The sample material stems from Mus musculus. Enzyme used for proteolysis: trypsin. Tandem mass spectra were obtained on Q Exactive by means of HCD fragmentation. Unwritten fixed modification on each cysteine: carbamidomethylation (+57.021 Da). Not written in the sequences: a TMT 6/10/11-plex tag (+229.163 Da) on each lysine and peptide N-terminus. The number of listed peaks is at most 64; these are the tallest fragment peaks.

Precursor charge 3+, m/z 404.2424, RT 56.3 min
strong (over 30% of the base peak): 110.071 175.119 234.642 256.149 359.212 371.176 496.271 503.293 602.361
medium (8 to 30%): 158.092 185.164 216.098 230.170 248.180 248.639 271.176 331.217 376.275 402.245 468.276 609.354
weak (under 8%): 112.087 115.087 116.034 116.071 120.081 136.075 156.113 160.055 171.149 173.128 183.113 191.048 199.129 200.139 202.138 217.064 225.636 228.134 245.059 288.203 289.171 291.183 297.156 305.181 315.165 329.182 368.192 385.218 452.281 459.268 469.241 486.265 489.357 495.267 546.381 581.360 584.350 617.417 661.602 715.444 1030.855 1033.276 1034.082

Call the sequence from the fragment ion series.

From precursor m/z 404.2424 and charge 3+, the neutral mass comes to 1209.705 Da.

y ions read from the C-terminal end; the starting point is water plus a proton (19.018):
y1 175.119: +156.101 = R
y2 288.203: +113.084 = L/I
y3 402.245: +114.042 = N
y4 503.293: +101.048 = T
y5 602.361: +99.068 = V
y6 715.444: +113.083 = L/I
The gap from the last y ion to the whole peptide (MH+) is 495.27, which corresponds to a gap that fits E + H, after taking off the terminal +229.16 (order open)

Take a proton (1.007) as the start and read the b series from the N-terminus:
b1 359.212: +358.205 = E with the terminal +229.16
b2 496.271: +137.059 = H
b3 609.354: +113.083 = L/I

Sequence matched: EHLVTNIR (theoretical mass 1209.703 Da). Caveat: nothing in these steps tells L from I.

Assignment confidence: near certain
Fragment matches: 110.071 (immonium H) | 112.087 (immonium R-NH3) | 158.092 (y1-NH3) | 175.119 (y1) | 200.139 (internal NI-CO) | 216.098 (internal TN) | 228.134 (internal NI) | 230.170 (intact tag) | 248.639 (b2++) | 271.176 (y2-NH3) | 288.203 (y2) | 297.156 (internal VTN-H2O) | 305.181 (b3++) | 315.165 (internal VTN) | 329.182 (internal TNI) | 331.217 (a1) | 359.212 (b1) | 385.218 (y3-NH3) | 402.245 (y3) | 468.276 (a2) | 486.265 (y4-NH3) | 496.271 (b2) | 503.293 (y4) | 581.360 (a3) | 584.350 (y5-H2O) | 602.361 (y5) | 609.354 (b3) | 715.444 (y6)